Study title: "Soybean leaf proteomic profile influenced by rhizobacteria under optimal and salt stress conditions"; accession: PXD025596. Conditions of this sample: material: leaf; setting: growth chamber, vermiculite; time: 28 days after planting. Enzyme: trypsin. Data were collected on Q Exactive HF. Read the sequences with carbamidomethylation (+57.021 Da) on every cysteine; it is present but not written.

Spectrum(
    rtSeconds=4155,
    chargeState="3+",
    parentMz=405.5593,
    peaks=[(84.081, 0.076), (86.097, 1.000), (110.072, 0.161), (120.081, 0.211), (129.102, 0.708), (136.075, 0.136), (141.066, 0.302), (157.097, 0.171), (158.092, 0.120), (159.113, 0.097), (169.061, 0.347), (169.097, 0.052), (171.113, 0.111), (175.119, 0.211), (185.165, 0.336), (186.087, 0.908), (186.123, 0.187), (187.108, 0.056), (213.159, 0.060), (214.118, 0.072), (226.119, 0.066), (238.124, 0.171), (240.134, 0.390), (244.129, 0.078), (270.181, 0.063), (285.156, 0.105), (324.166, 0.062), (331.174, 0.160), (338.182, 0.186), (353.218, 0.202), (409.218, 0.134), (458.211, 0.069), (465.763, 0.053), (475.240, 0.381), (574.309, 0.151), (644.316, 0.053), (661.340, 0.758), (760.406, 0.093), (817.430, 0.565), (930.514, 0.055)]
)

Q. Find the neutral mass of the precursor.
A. Neutral mass: 1213.656 Da; formula: (m/z − 1.00728) × 3.

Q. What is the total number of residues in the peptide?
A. Residues: 11.

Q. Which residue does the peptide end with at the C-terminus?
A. R = arginine.

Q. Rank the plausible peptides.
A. ANVIGVSVHYR
Posterior probability: 0.99

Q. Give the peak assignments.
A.
86.097  imm L/I
110.072  imm H
129.102  internal GV-CO
136.075  imm Y
157.097  internal GV
158.092  a2
159.113  internal VS-CO
169.061  b2-NH3
169.097  internal VS-H2O
171.113  internal IG
175.119  y1
185.165  internal VI-CO
186.087  b2
186.123  internal NV-CO
187.108  internal VS
213.159  internal VI
214.118  internal NV
226.119  internal GVS-H2O
238.124  y3(2+)
244.129  internal GVS
270.181  internal VIG
285.156  b3
324.166  internal SVH
331.174  y5(2+)
338.182  y2
409.218  y7(2+)
458.211  y3-NH3
465.763  y8(2+)
475.240  y3
574.309  y4
644.316  y5-NH3
661.340  y5
760.406  y6
817.430  y7
930.514  y8

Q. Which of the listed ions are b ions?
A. b2 and b3.

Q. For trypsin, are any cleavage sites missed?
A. Missed sites: 0.

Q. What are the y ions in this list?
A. y1, y2, y3, y4, y5, y6, y7 and y8.